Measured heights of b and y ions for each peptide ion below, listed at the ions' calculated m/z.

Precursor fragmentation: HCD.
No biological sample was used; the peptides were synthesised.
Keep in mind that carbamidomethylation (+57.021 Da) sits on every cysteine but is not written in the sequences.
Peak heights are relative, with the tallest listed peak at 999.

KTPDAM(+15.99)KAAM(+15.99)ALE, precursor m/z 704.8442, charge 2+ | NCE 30
m/z 148.060 intensidad 113 (y1) / m/z 230.150 intensidad 605 (b2) / m/z 261.145 intensidad 183 (y2) / m/z 442.230 intensidad 113 (b4) / m/z 479.217 intensidad 70 (y4) / m/z 513.267 intensidad 28 (b5) / m/z 539.257 intensidad 99 (b10(2+)) / m/z 574.776 intensidad 267 (b11(2+)) / m/z 590.273 intensidad 999 (y11(2+)) / m/z 631.318 intensidad 450 (b12(2+)) /
m/z 640.797 intensidad 141 (y12(2+)) / m/z 660.302 intensidad 84 (b6) / m/z 749.386 intensidad 84 (y7) / m/z 788.397 intensidad 56 (b7) / m/z 859.434 intensidad 42 (b8) / m/z 896.422 intensidad 42 (y8) / m/z 930.471 intensidad 84 (b9) / m/z 967.459 intensidad 127 (y9) / m/z 1077.507 intensidad 28 (b10) / m/z 1082.486 intensidad 42 (y10) /
m/z 1179.538 intensidad 591 (y11) / m/z 1280.586 intensidad 56 (y12)

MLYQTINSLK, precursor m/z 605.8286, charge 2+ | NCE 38
m/z 147.113 intensidad 519 (y1) / m/z 245.132 intensidad 739 (b2) / m/z 260.197 intensidad 250 (y2) / m/z 347.229 intensidad 380 (y3) / m/z 408.195 intensidad 70 (b3) / m/z 461.272 intensidad 819 (y4) / m/z 574.356 intensidad 440 (y5) / m/z 675.404 intensidad 999 (y6) / m/z 803.462 intensidad 490 (y7) / m/z 966.525 intensidad 799 (y8) /
m/z 1079.609 intensidad 150 (y9)

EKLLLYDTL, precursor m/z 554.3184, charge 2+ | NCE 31
m/z 132.102 intensidad 879 (y1) / m/z 233.150 intensidad 999 (y2) / m/z 258.145 intensidad 290 (b2) / m/z 348.177 intensidad 100 (y3) / m/z 371.229 intensidad 589 (b3) / m/z 484.313 intensidad 420 (b4) / m/z 597.397 intensidad 240 (b5) / m/z 760.460 intensidad 160 (b6) / m/z 875.487 intensidad 310 (b7) / m/z 976.535 intensidad 180 (b8)

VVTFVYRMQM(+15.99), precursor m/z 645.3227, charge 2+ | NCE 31
m/z 166.053 intensidad 160 (y1) / m/z 199.144 intensidad 739 (b2) / m/z 294.112 intensidad 50 (y2) / m/z 300.192 intensidad 290 (b3) / m/z 422.196 intensidad 50 (y6(2+)) / m/z 425.152 intensidad 40 (y3) / m/z 447.260 intensidad 130 (b4) / m/z 546.329 intensidad 30 (b5) / m/z 581.253 intensidad 200 (y4) / m/z 744.317 intensidad 999 (y5) /
m/z 843.385 intensidad 779 (y6) / m/z 865.493 intensidad 80 (b7) / m/z 990.454 intensidad 490 (y7) / m/z 996.534 intensidad 70 (b8) / m/z 1091.501 intensidad 949 (y8) / m/z 1124.592 intensidad 80 (b9) / m/z 1190.570 intensidad 40 (y9)

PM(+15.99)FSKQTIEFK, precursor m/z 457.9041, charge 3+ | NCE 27
m/z 147.113 intensidad 302 (y1) / m/z 245.095 intensidad 465 (b2) / m/z 294.181 intensidad 999 (y2) / m/z 304.149 intensidad 46 (b5(2+)) / m/z 319.181 intensidad 23 (y5(2+)) / m/z 368.178 intensidad 186 (b6(2+)) / m/z 383.211 intensidad 70 (y6(2+)) / m/z 392.164 intensidad 163 (b3) / m/z 418.702 intensidad 139 (b7(2+)) / m/z 423.224 intensidad 302 (y3) /
m/z 447.258 intensidad 70 (y7(2+)) / m/z 475.244 intensidad 70 (b8(2+)) / m/z 479.196 intensidad 256 (b4) / m/z 490.774 intensidad 93 (y8(2+)) / m/z 536.308 intensidad 302 (y4) / m/z 539.766 intensidad 139 (b9(2+)) / m/z 564.308 intensidad 488 (y9(2+)) / m/z 607.291 intensidad 279 (b5) / m/z 613.300 intensidad 46 (b10(2+)) / m/z 637.356 intensidad 743 (y5) /
m/z 637.826 intensidad 395 (y10(2+)) / m/z 735.349 intensidad 23 (b6) / m/z 765.414 intensidad 139 (y6) / m/z 980.541 intensidad 23 (y8)

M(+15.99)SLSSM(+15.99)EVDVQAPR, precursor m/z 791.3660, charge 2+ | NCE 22
m/z 175.119 intensidad 60 (y1) / m/z 235.075 intensidad 579 (b2) / m/z 272.172 intensidad 999 (y2) / m/z 343.209 intensidad 919 (y3) / m/z 348.159 intensidad 879 (b3) / m/z 435.191 intensidad 330 (b4) / m/z 471.267 intensidad 699 (y4) / m/z 522.223 intensidad 60 (b5) / m/z 530.758 intensidad 10 (y9(2+)) / m/z 570.336 intensidad 400 (y5) /
m/z 574.274 intensidad 50 (y10(2+)) / m/z 617.790 intensidad 50 (y11(2+)) / m/z 669.258 intensidad 90 (b6) / m/z 674.332 intensidad 370 (y12(2+)) / m/z 685.363 intensidad 879 (y6) / m/z 717.848 intensidad 40 (y13(2+)) / m/z 784.431 intensidad 380 (y7) / m/z 798.301 intensidad 210 (b7) / m/z 897.369 intensidad 270 (b8) / m/z 913.474 intensidad 350 (y8) /
m/z 1012.396 intensidad 200 (b9) / m/z 1060.509 intensidad 270 (y9) / m/z 1111.465 intensidad 230 (b10) / m/z 1147.541 intensidad 539 (y10) / m/z 1234.573 intensidad 949 (y11) / m/z 1239.523 intensidad 270 (b11) / m/z 1310.560 intensidad 290 (b12) / m/z 1347.657 intensidad 120 (y12) / m/z 1434.689 intensidad 30 (y13)

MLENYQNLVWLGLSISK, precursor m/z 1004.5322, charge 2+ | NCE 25
m/z 147.113 intensidad 40 (y1) / m/z 234.145 intensidad 170 (y2) / m/z 245.132 intensidad 190 (b2) / m/z 347.229 intensidad 90 (y3) / m/z 374.174 intensidad 140 (b3) / m/z 434.261 intensidad 270 (y4) / m/z 488.217 intensidad 100 (b4) / m/z 547.345 intensidad 80 (y5) / m/z 604.366 intensidad 529 (y6) / m/z 651.281 intensidad 180 (b5) /
m/z 717.451 intensidad 330 (y7) / m/z 779.339 intensidad 100 (b6) / m/z 882.470 intensidad 40 (y15(2+)) / m/z 893.382 intensidad 40 (b7) / m/z 903.530 intensidad 999 (y8) / m/z 939.012 intensidad 30 (y16(2+)) / m/z 1002.598 intensidad 509 (y9) / m/z 1006.466 intensidad 180 (b8) / m/z 1105.535 intensidad 190 (b9) / m/z 1115.682 intensidad 200 (y10) /
m/z 1229.725 intensidad 410 (y11) / m/z 1291.614 intensidad 80 (b10) / m/z 1357.784 intensidad 350 (y12) / m/z 1404.698 intensidad 70 (b11) / m/z 1520.847 intensidad 190 (y13) / m/z 1574.804 intensidad 30 (b13) / m/z 1634.890 intensidad 170 (y14) / m/z 1763.933 intensidad 70 (y15)

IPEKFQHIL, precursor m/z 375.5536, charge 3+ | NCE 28
m/z 132.102 intensidad 100 (y1) / m/z 211.144 intensidad 10 (b2) / m/z 245.186 intensidad 200 (y2) / m/z 382.245 intensidad 220 (y3) / m/z 393.237 intensidad 70 (y6(2+)) / m/z 440.737 intensidad 929 (b7(2+)) / m/z 457.758 intensidad 90 (y7(2+)) / m/z 497.279 intensidad 70 (b8(2+)) / m/z 506.285 intensidad 999 (y8(2+)) / m/z 510.303 intensidad 50 (y4) /
m/z 657.372 intensidad 180 (y5) / m/z 785.467 intensidad 310 (y6) / m/z 880.468 intensidad 30 (b7) / m/z 914.509 intensidad 190 (y7)

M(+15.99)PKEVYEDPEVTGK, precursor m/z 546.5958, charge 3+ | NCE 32
m/z 147.113 intensidad 50 (y1) / m/z 204.134 intensidad 100 (y2) / m/z 301.154 intensidad 10 (b5(2+)) / m/z 305.182 intensidad 350 (y3) / m/z 315.676 intensidad 729 (y6(2+)) / m/z 373.190 intensidad 100 (b3) / m/z 382.686 intensidad 40 (b6(2+)) / m/z 404.250 intensidad 260 (y4) / m/z 447.207 intensidad 50 (b7(2+)) / m/z 502.233 intensidad 120 (b4) /
m/z 504.721 intensidad 60 (b8(2+)) / m/z 519.243 intensidad 20 (y9(2+)) / m/z 533.293 intensidad 200 (y5) / m/z 601.301 intensidad 400 (b5) / m/z 630.346 intensidad 999 (y6) / m/z 745.373 intensidad 240 (y7) / m/z 745.872 intensidad 10 (y13(2+)) / m/z 764.365 intensidad 190 (b6) / m/z 874.415 intensidad 130 (y8) / m/z 893.407 intensidad 50 (b7) /
m/z 1008.434 intensidad 80 (b8) / m/z 1037.479 intensidad 20 (y9)

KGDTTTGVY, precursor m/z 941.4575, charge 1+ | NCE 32
m/z 301.151 intensidad 170 (b3) / m/z 402.198 intensidad 190 (b4) / m/z 503.246 intensidad 210 (b5) / m/z 604.294 intensidad 270 (b6) / m/z 661.315 intensidad 290 (b7) / m/z 760.384 intensidad 999 (b8)

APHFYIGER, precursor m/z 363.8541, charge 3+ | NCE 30
m/z 175.119 intensidad 320 (y1) / m/z 181.095 intensidad 30 (y3(2+)) / m/z 304.162 intensidad 60 (y2) / m/z 306.156 intensidad 90 (b3) / m/z 361.183 intensidad 999 (y3) / m/z 453.224 intensidad 110 (b4) / m/z 461.233 intensidad 140 (y7(2+)) / m/z 474.267 intensidad 220 (y4) / m/z 509.759 intensidad 30 (y8(2+)) / m/z 616.288 intensidad 130 (b5) /
m/z 637.330 intensidad 150 (y5) / m/z 784.399 intensidad 270 (y6) / m/z 921.458 intensidad 30 (y7)